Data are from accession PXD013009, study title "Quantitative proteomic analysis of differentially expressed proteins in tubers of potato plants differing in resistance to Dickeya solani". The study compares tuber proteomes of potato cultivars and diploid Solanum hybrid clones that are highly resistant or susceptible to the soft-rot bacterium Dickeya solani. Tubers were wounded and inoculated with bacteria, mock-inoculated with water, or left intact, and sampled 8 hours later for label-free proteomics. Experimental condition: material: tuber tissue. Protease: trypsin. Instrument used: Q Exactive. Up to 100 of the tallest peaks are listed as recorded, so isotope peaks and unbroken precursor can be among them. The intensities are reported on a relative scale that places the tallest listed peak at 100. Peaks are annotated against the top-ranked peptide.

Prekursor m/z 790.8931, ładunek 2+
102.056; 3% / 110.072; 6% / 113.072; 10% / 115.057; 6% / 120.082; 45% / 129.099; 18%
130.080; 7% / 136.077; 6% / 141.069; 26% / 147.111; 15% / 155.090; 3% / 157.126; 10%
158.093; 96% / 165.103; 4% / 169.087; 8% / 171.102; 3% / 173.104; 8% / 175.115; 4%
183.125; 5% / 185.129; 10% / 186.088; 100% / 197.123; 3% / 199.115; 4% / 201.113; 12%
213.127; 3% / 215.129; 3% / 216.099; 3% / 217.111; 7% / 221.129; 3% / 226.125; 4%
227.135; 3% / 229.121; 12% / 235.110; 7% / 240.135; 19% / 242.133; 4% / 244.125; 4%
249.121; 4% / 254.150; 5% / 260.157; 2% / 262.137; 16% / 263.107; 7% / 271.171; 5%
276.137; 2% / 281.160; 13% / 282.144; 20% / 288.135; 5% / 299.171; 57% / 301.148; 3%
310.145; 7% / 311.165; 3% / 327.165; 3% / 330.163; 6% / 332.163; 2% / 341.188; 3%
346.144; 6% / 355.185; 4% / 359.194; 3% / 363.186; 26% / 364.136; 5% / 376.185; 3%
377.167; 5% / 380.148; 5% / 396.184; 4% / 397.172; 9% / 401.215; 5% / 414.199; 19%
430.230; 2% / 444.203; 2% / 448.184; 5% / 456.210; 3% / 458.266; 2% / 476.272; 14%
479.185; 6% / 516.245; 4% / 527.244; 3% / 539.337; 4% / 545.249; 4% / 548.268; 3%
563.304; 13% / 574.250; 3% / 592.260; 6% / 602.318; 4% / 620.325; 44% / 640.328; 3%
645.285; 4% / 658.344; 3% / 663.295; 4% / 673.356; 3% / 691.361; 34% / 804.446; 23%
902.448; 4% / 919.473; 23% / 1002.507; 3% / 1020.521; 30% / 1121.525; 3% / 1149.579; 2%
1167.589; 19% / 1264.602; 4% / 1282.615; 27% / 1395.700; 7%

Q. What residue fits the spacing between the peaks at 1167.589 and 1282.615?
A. The gap amounts to 115.026; the matching residue is aspartate (D) at residue mass 115.027.

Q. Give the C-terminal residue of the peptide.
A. Lysine, written K.

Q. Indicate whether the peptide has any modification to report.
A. No, none to report.

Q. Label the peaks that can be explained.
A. {"147.111": "y1 +K", "262.137": "y2 +D", "363.186": "y3 +T", "476.272": "y4 +L", "563.304": "y5 +S", "620.325": "y6 +G", "691.361": "y7 +A", "804.446": "y8 +L", "919.473": "y9 +D", "1020.521": "y10 +T", "1167.589": "y11 +F", "1282.615": "y12 +D", "1395.700": "y13 +L", "186.088": "b2 +NA", "299.171": "b3 +L", "414.199": "b4 +D", "602.318": "y6-H2O", "673.356": "y7-H2O", "902.448": "y9-NH3", "1002.507": "y10-H2O", "1149.579": "y11-H2O", "1264.602": "y12-H2O", "281.160": "b3-H2O", "282.144": "b3-NH3", "396.184": "b4-H2O", "397.172": "b4-NH3", "645.285": "b6-NH3", "158.093": "a2", "185.129": "internal AL", "216.099": "internal AGS", "221.129": "internal FT-CO", "249.121": "internal FT", "359.194": "internal GSLT", "376.185": "internal LDF", "120.082": "F immonium"}

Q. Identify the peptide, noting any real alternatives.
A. {"NALDFTDLAGSLTDK": "99%"}

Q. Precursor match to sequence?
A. m/z (calc) = 790.8938; error = -0.8 ppm.

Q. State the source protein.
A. Linoleate 9S-lipoxygenase 2 (LOX1.2, O24379), residues 29 to 43 (not unique: other genes encoding it, 5).

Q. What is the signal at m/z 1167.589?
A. For m/z 1167.589, the assignment is y11: the last 11 residues (FTDLAGSLTDK), charge 1+.

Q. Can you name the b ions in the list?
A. b2, b3 and b4.